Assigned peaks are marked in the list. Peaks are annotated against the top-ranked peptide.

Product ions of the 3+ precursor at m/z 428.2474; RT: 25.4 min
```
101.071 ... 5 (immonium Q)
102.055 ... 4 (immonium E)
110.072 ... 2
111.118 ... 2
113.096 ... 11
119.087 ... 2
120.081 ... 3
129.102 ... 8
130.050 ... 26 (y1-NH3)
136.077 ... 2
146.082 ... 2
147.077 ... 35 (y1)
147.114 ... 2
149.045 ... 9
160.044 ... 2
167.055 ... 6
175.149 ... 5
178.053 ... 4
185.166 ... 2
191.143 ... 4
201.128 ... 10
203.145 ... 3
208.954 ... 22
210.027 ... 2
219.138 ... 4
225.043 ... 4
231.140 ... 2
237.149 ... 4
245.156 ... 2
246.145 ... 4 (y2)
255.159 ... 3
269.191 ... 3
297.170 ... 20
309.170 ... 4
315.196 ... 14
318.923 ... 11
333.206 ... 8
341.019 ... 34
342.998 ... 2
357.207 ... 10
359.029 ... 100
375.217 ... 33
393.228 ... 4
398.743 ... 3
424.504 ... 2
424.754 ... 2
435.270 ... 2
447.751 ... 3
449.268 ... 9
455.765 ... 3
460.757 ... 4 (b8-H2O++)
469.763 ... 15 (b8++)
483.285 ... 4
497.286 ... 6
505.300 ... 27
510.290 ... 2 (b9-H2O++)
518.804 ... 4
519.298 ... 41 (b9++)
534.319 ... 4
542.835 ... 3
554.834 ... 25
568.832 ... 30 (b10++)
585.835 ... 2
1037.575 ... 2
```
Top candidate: ARNPRELTVVQ
Probability correct: 90%
Other contenders: nothing close
PTMs: none; Chemical formula: C54H95N19O17; Calculated mass: 1281.7153 Da; Error: +3.9 ppm; Explained intensity: 26%; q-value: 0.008; Neutral mass: 1281.720 Da; Stretches of unproven order: A1-T8

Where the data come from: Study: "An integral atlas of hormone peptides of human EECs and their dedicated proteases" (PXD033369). Species sampled: Homo sapiens. Sample details: genotype: wild type. The peptides were analyzed without enzymatic digestion. The spectra were recorded on Orbitrap Exploris 480.